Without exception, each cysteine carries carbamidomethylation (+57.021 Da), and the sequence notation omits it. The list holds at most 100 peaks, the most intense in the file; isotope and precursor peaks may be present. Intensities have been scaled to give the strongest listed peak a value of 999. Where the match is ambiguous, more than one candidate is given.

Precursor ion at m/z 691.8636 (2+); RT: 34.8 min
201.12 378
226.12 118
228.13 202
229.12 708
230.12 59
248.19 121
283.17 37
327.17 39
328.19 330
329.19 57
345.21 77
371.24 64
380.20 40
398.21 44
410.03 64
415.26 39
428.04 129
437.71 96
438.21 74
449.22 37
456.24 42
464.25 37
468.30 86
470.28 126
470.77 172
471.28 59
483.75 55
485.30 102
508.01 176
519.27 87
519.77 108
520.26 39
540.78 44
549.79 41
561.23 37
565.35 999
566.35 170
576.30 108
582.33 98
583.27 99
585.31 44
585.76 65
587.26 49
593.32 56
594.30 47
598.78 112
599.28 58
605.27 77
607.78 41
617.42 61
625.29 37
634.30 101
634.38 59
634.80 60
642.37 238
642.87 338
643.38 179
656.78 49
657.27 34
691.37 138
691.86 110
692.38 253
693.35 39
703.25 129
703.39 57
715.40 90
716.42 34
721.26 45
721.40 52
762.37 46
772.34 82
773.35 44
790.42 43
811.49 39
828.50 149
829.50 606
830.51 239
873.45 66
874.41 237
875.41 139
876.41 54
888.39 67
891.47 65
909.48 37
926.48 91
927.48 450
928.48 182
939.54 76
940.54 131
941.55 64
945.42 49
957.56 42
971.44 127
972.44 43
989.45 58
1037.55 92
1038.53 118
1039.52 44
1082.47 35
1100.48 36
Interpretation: DLVQPDK[Label:2H(4)]PAS[Phospho]PK[Label:2H(4)] (0.99)
Modified residues: a SILAC label on K7, phosphorylation on S10 and a SILAC label on K12 | Elemental formula: C57H88[2H]8N15O22P | Theoretical neutral mass: 1381.7094 Da | Source protein: Zinc finger CCCH domain-containing protein 14 (ZC3H14, Q6PJT7) | Protein positions: 506-517 | Observed mass: 1381.713 Da
Assigned peaks: 201.12 = a2; 229.12 = b2; 230.12 = b2 isotope; 248.19 = y2; 328.19 = b3; 329.19 = b3 isotope; 345.21 = int. PDK[Label:2H(4)]; 415.26 = y8-H3PO4^2; 456.24 = b4; 464.25 = y8^2; 485.30 = y5-H3PO4; 519.27 = y9-H2O^2; 519.77 = y9-NH3^2; 583.27 = y5; 607.78 = b11-H2O^2; 617.42 = y6-H3PO4; 642.87 = prec-H3PO4^2; 691.86 = prec^2; 715.40 = y6; 829.50 = y8-H3PO4; 830.51 = y8-H3PO4 isotope; 909.48 = y8-H2O; 927.48 = y8; 928.48 = y8 isotope; 957.56 = y9-H3PO4; 1037.55 = b10-H3PO4

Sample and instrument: The sample comes from Homo sapiens. Conditions of this sample: strain: Jurkat (CD22BBz CAR clone) co-incubated with NALM6; material: cells; time: 15 min co-incubation; extract: phosphopeptides (TiO2 and Fe-NTA enrichment); fraction: high pH fraction 6. Protein cleavage by trypsin. Instrument = Q Exactive HF-X; fragmentation = HCD.